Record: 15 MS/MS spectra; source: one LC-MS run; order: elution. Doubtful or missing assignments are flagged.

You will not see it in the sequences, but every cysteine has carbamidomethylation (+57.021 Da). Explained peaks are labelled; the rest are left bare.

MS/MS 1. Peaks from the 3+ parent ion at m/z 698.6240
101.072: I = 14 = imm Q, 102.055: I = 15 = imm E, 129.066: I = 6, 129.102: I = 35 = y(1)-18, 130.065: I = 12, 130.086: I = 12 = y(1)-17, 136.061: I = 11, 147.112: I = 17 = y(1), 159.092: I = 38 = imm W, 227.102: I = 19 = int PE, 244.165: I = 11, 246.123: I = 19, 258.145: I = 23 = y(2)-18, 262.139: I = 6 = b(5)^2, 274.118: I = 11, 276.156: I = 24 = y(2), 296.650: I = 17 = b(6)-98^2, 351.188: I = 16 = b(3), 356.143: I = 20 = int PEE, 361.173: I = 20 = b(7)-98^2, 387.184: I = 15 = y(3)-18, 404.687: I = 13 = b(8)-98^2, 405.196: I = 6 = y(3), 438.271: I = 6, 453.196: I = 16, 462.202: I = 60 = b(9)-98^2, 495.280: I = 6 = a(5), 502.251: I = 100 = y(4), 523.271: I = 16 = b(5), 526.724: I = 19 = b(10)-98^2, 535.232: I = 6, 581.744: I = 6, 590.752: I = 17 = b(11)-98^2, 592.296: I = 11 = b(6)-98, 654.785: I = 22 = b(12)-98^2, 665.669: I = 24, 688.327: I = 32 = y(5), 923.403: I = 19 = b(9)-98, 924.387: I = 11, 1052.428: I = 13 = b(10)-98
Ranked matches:
- RGHTAS(+79.97)ESDEQQWPEEK	95%
Taxon: Homo sapiens | Residues the ladder does not order: R1-H3, T4-A5, S6-Q12

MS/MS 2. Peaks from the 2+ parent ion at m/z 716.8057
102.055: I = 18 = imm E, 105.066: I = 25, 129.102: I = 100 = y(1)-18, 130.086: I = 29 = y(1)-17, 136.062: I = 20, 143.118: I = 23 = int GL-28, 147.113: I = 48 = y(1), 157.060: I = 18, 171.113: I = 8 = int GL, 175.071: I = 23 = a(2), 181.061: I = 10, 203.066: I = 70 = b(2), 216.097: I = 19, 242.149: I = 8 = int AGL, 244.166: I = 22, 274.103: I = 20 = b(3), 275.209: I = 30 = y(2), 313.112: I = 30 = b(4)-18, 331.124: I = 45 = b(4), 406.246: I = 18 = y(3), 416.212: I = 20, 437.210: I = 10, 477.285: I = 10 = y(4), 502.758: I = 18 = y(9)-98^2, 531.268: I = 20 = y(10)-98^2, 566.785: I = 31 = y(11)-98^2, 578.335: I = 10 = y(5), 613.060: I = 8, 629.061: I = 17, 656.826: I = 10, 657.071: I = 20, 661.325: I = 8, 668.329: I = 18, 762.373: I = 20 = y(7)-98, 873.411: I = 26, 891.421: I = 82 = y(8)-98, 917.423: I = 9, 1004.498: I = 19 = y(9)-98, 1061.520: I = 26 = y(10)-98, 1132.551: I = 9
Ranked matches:
- SDAGLES(+79.97)DTAMKK	99%
Taxon: Homo sapiens | Residues the ladder does not order: S1-D2, L5-D8

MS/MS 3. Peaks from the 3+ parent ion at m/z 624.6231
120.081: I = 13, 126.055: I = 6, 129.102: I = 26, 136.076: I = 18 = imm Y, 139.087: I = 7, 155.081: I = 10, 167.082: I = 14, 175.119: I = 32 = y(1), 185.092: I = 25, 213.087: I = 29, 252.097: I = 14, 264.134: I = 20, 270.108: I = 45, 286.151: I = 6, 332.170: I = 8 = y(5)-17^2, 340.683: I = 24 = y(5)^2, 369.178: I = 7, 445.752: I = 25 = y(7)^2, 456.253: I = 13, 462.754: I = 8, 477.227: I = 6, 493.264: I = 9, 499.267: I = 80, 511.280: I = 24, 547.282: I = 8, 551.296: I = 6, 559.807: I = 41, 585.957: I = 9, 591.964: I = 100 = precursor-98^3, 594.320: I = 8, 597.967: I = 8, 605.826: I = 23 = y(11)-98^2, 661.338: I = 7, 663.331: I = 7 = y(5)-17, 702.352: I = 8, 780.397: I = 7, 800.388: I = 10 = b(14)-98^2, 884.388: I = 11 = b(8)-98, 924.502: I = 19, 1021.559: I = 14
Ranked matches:
- YDERPGPS(+79.97)PLPHRDR	90%
Taxon: Homo sapiens | Residues the ladder does not order: Y1-S8, P9-L10, P11-D14

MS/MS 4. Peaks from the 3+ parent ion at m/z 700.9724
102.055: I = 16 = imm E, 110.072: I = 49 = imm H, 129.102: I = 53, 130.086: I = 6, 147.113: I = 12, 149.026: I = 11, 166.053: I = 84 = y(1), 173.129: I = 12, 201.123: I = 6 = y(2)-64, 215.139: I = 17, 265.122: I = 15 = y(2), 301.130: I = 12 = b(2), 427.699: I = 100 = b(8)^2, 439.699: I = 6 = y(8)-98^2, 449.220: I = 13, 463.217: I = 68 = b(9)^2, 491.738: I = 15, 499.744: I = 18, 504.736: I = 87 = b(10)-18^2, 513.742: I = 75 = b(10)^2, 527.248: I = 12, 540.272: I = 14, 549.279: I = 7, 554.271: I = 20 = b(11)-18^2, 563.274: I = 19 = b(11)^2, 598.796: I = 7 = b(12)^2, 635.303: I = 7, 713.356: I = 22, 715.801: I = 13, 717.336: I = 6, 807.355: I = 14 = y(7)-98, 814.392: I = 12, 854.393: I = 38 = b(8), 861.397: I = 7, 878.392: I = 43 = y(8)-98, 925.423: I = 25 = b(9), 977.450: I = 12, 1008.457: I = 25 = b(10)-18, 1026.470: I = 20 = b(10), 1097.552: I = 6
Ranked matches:
- HYRGPAGDATVAS(+79.97)EKESVM(+15.99)	55%
- HYRGPAGDATVASEKES(+79.97)VM(+15.99)	35%
Taxon: Homo sapiens

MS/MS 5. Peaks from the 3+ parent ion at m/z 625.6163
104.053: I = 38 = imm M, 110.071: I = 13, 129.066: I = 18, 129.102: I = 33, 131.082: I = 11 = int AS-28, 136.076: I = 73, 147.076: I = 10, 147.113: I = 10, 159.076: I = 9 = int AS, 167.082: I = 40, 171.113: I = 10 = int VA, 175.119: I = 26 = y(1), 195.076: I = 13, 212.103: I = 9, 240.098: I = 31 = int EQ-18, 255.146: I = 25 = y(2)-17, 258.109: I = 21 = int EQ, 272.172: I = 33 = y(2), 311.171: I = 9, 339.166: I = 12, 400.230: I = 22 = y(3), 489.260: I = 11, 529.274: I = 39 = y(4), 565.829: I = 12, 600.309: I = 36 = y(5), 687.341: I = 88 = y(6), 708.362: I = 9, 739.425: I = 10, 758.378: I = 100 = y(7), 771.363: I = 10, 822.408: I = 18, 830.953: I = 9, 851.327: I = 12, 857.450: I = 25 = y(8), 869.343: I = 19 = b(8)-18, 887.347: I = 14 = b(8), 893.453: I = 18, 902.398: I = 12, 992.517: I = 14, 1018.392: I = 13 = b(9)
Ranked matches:
- NKTS(+79.97)TTSSMVASAEQPR	40%
- NKTST(+79.97)TSSMVASAEQPR	20%
- NKT(+79.97)STTSSMVASAEQPR	15%
- NKTSTT(+79.97)SSMVASAEQPR	15%

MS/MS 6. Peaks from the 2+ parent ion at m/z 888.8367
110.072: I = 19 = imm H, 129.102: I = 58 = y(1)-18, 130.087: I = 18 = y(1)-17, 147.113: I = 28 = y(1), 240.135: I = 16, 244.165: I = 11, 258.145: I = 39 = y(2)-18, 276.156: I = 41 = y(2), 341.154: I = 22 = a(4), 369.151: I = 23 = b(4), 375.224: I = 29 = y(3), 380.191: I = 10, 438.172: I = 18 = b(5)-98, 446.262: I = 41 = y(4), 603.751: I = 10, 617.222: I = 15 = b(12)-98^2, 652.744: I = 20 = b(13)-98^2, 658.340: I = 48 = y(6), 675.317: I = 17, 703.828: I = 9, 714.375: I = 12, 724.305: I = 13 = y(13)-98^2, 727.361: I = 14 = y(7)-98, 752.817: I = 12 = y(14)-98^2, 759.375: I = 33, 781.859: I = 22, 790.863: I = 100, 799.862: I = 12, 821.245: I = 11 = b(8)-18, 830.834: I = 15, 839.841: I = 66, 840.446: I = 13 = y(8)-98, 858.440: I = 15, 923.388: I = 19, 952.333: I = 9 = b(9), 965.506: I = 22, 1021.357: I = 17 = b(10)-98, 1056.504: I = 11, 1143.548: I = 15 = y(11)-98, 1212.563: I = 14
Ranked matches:
- SSGHS(+79.97)SSELS(+79.97)PDAVEK	95%
Taxon: Homo sapiens | Residues the ladder does not order: S1-H4, S5-L9, P11-D12

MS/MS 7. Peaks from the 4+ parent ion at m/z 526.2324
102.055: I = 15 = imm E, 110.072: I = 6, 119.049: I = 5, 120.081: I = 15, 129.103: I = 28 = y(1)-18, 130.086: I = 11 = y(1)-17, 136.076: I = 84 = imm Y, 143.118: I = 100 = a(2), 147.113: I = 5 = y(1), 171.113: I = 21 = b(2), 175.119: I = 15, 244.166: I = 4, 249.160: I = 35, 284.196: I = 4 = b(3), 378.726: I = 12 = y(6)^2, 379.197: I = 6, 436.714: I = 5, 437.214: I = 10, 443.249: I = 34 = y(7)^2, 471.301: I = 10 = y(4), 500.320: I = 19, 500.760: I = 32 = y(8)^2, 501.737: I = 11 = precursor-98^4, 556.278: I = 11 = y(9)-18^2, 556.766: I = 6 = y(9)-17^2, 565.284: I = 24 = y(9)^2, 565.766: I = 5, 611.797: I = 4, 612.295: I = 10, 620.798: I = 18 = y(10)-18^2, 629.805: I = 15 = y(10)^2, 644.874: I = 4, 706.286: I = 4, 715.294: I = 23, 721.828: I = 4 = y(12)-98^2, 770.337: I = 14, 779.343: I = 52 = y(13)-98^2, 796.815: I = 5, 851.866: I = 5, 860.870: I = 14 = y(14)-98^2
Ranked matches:
- GLLYDS(+79.97)DEEDEERPARK	99%
Taxon: Homo sapiens | Residues the ladder does not order: G1-L2, Y4-D7, E12-R13, P14-R16

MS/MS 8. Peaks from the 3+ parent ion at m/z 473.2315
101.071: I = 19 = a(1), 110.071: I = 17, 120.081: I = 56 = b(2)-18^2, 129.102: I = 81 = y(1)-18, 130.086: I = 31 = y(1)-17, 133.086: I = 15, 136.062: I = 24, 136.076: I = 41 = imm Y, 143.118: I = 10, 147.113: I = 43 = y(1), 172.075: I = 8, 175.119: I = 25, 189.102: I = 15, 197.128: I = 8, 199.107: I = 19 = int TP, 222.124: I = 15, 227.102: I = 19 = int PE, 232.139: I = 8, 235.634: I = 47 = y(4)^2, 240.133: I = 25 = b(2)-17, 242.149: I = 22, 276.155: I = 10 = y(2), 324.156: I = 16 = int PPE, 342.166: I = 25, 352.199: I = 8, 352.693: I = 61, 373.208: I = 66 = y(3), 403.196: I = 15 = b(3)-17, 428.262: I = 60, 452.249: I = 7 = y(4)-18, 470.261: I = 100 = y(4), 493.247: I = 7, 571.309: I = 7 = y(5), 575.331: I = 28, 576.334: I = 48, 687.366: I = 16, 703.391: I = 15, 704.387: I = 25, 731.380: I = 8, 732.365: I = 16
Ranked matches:
- QKYLS(+79.97)FTPPEK	90%
Taxon: Homo sapiens | Residues the ladder does not order: Q1-F6

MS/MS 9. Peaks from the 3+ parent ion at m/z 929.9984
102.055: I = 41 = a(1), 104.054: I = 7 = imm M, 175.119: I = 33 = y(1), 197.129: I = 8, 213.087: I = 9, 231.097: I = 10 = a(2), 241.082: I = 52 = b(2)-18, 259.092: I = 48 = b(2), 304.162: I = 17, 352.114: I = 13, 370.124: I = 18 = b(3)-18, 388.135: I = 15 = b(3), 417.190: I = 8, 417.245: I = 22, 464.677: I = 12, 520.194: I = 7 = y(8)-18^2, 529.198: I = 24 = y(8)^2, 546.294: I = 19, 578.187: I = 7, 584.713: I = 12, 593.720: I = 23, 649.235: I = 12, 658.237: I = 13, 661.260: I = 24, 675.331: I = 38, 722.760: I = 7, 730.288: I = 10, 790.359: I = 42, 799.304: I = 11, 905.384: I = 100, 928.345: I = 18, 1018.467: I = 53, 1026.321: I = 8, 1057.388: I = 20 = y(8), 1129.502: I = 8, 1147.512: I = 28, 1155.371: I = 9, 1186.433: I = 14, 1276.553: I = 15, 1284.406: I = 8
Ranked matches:
- EEEEEEEGSIMNGS(+79.97)TAEDEEQT(+79.97)R	25%
- EEEEEEEGS(+79.97)IMNGSTAEDEEQT(+79.97)R	20%
- EEEEEEEGSIMNGST(+79.97)AEDEEQT(+79.97)R	15%
- none of these	40%

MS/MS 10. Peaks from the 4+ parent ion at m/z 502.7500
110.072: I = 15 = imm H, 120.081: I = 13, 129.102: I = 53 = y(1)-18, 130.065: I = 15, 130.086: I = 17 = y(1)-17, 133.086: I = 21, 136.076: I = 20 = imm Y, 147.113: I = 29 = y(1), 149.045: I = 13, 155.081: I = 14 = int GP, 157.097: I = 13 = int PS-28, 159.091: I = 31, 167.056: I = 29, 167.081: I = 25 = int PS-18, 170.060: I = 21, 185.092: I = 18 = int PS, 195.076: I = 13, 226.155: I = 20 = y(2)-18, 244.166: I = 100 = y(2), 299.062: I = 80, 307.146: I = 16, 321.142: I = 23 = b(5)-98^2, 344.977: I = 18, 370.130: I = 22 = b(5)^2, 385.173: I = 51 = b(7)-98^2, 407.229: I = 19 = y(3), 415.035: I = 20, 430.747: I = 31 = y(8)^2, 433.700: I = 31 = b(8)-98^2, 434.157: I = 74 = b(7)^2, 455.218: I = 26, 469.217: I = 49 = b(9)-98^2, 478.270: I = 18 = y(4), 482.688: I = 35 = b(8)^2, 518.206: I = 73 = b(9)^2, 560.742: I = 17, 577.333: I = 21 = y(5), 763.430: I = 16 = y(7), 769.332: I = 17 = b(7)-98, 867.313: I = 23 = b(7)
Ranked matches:
- RYS(+79.97)DHAGPAIPSVVAYPK	99%
Taxon: Homo sapiens | Residues the ladder does not order: R1-H5, A6-G7, S12-V13

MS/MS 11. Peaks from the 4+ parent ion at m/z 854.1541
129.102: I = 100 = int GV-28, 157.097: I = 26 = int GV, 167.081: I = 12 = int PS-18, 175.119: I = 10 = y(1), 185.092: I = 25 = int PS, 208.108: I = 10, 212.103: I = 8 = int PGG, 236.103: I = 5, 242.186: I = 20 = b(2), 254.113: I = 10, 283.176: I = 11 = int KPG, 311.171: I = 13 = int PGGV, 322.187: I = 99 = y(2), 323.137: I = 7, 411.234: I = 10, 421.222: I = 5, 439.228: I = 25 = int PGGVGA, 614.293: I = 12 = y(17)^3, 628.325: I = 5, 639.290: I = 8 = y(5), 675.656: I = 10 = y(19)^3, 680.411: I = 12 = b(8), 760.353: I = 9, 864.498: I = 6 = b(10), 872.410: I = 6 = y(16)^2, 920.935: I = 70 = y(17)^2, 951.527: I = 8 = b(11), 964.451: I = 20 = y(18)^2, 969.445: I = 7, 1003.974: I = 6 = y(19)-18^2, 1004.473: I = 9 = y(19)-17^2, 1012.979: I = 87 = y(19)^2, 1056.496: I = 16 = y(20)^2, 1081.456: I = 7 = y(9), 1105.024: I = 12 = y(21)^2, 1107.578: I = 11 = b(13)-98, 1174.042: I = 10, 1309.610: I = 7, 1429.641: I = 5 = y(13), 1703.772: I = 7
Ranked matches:
- LKPGGVGAPSSSS(+79.97)PSPSPSARPGPPPSEEAMDFR	65%
- LKPGGVGAPSSS(+79.97)SPSPSPSARPGPPPSEEAMDFR	20%
- none of these	15%
Taxon: Homo sapiens

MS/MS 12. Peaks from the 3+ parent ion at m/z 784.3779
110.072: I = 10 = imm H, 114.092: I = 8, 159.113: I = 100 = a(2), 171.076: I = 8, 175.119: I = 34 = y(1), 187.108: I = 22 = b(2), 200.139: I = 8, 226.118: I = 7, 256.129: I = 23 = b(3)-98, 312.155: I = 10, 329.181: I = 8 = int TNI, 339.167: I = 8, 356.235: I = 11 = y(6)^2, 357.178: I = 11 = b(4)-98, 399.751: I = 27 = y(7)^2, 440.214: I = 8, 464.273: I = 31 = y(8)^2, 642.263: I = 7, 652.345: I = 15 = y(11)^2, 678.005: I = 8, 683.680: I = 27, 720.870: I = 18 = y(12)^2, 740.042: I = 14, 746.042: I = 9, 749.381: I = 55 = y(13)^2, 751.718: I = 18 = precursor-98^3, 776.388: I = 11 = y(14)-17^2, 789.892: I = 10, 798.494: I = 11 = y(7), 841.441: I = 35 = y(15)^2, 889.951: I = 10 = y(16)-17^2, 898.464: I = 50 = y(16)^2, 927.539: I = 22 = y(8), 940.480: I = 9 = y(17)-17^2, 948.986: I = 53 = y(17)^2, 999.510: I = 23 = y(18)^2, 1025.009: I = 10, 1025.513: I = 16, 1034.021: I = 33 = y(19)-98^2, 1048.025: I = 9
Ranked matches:
- SVS(+79.97)TTNIAGHFNDESPLGLRR	98%
Taxon: Homo sapiens | Residues the ladder does not order: S1-V2, I7-A8, F11-D13, P16-R20

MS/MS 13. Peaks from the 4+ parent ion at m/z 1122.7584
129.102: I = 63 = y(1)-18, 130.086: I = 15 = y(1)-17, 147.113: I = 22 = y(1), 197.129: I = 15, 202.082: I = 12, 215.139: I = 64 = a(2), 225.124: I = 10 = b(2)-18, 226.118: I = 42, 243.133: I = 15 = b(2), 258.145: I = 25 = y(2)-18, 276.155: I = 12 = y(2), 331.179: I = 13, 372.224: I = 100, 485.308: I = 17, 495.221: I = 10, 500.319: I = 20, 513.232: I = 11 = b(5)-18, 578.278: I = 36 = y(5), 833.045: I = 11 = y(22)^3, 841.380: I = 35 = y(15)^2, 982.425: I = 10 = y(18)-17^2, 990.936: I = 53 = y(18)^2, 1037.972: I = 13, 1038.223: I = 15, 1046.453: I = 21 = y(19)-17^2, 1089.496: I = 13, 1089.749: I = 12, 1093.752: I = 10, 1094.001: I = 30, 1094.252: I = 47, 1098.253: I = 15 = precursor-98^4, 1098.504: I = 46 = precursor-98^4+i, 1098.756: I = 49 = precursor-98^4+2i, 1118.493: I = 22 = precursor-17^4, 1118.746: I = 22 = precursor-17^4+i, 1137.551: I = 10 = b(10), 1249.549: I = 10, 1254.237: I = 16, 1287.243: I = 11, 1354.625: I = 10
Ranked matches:
- ELSNSVSTYRPFGLGSES(+79.97)PYKQPSDGMERPSSLMDSSQEK	35%
- ELSNSVSTYRPFGLGS(+79.97)ESPYKQPSDGMERPSSLMDSSQEK	10%
- none of these	55%

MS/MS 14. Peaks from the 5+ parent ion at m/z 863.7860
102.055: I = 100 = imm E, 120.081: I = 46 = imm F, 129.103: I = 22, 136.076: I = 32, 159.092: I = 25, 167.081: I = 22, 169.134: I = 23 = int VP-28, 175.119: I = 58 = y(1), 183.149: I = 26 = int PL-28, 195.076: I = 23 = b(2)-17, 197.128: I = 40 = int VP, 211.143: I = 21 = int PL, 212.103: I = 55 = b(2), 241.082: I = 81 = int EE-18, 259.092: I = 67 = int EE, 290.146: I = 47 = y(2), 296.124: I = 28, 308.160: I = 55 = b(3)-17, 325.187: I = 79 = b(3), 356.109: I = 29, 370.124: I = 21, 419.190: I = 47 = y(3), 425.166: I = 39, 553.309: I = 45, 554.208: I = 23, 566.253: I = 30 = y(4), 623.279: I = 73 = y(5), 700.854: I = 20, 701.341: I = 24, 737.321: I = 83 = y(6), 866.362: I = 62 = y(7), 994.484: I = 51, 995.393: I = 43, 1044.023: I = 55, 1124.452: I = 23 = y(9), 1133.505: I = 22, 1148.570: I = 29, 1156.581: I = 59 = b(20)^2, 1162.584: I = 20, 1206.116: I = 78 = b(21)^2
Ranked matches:
- NPLPNIDHELQELLIDRGEDVPS(+79.97)EEEEEEENGFEDR	90%
Taxon: Homo sapiens | Residues the ladder does not order: N1-P2, P4-D20, P22-E27

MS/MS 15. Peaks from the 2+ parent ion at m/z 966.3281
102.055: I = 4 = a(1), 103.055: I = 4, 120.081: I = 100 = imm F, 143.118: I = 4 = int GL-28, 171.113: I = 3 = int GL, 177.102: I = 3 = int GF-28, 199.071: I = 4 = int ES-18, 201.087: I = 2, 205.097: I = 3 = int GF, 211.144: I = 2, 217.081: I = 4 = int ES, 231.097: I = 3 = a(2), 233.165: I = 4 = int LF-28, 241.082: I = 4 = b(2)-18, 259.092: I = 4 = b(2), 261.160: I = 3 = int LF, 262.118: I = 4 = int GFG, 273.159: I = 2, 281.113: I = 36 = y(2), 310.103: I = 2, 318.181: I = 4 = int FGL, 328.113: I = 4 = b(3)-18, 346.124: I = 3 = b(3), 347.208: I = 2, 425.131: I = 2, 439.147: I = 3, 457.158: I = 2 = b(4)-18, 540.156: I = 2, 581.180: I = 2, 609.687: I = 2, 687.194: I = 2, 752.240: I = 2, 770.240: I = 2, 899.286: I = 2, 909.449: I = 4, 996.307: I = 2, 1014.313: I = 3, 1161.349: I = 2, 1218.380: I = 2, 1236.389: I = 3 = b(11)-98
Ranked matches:
- EESEES(+79.97)DEDM(+15.99)GFGLFD	85%
- EES(+79.97)EESDEDM(+15.99)GFGLFD	5%
Residues the ladder does not order: E4-L14, F15-D16

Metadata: The sample was prepared from Homo sapiens. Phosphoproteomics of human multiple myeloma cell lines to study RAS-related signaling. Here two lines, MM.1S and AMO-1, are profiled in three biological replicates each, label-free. Sample conditions: health: multiple myeloma; strain: AMO-1; extract: phosphopeptide enrichment (Fe3+-IMAC). Proteins were cut into peptides with trypsin. MS/MS on Q Exactive Plus, fragmentation by HCD.